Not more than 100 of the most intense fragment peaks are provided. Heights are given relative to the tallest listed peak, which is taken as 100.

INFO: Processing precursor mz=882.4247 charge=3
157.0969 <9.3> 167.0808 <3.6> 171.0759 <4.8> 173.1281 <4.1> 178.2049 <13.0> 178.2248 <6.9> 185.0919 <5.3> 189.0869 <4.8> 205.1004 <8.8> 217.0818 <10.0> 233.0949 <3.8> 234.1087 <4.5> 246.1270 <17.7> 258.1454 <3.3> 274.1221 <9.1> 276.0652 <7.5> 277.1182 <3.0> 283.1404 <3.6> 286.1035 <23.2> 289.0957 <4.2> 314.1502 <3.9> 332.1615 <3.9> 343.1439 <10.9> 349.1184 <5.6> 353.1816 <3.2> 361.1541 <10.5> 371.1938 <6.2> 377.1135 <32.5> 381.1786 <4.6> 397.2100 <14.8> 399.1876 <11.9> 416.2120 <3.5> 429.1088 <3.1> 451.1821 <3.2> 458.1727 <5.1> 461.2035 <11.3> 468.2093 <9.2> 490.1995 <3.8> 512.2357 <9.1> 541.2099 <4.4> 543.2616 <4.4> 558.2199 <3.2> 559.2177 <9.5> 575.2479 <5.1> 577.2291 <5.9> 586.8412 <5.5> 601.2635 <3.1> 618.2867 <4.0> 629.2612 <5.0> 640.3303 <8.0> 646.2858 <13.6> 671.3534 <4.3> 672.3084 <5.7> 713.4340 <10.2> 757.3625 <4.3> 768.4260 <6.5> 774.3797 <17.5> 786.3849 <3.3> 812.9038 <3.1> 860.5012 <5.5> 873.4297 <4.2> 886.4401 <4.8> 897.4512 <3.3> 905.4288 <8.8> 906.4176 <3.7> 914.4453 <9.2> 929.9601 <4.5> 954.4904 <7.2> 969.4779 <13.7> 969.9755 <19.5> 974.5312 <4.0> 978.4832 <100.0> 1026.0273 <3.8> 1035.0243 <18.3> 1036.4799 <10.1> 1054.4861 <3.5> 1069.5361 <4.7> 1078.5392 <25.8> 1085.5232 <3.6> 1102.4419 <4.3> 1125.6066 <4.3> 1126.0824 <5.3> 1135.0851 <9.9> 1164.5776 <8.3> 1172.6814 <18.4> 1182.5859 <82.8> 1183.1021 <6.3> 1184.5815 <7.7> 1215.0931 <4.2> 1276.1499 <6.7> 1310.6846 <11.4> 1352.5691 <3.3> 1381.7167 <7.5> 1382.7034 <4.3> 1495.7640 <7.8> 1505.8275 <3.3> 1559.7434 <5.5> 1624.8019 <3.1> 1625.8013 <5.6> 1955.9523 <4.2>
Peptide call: TDC(+57.02)LSLPSFENAKPMGEKKDSYK (very high, 99%)
Chemical formula: C114H181N29O39S2
Calculated mass: 2644.2513 Da
Explained intensity: 66%
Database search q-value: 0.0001
Measured neutral mass: 2644.252 Da
Residues the ladder does not order: T1-D2, G16-E17, S21-K23
Annotation: 397.2100 [y3] | 512.2357 [y4] | 640.3303 [y5] | 768.4260 [y6] | 954.4904 [y8] | 1085.5232 [y9] | 1182.5859 [y10] | 1310.6846 [y11] | 1381.7167 [y12] | 1495.7640 [y13] | 1624.8019 [y14] | 812.9038 [y14++] | 886.4401 [y15++] | 929.9601 [y16++] | 1955.9523 [y17] | 978.4832 [y17++] | 1035.0243 [y18++] | 1078.5392 [y19++] | 1135.0851 [y20++] | 1215.0931 [y21++] | 217.0818 [b2] | 377.1135 [b3] | 490.1995 [b4] | 577.2291 [b5] | 1164.5776 [y10-H2O] | 969.4779 [y17-H2O++] | 969.9755 [y17-NH3++] | 1026.0273 [y18-H2O++] | 1069.5361 [y19-H2O++] | 1126.0824 [y20-H2O++] | 559.2177 [b5-H2O] | 672.3084 [b6-H2O] | 189.0869 [a2] | 349.1184 [a3] | 157.0969 [int. PS-CO] | 167.0808 [int. PS-H2O] | 185.0919 [int. PS] | 246.1270 [int. C(+57.02)L-CO] | 258.1454 [int. EK] | 274.1221 [int. C(+57.02)L] | 276.0652 [int. DC(+57.02)] | 277.1182 [int. FE] | 314.1502 [int. PSF-H2O] | 332.1615 [int. PSF] | 343.1439 [int. C(+57.02)LS-H2O] | 361.1541 [int. C(+57.02)LS] | 461.2035 [int. PSFE] | 543.2616 [int. PMGEK] | 575.2479 [int. PSFEN] | 646.2858 [int. PSFENA] | 671.3534 [int. PMGEKK] | 1625.8013 [y14 13C]

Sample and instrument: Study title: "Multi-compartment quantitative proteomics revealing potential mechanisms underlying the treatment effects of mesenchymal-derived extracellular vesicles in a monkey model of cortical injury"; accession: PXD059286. Sample source (organism): Macaca mulatta. High Select depletion of abundant plasma proteins, detergent-cocktail extraction, precipitation and on-pellet trypsin digestion (SEPOD); nano-LC on 65 cm CSH C18 column, 180 min gradient, Orbitrap Fusion Lumos DDA, 240k MS1, HCD MS2 in Orbitrap. Enzymatic digestion was performed using trypsin. Acquired on Orbitrap Fusion Lumos with HCD.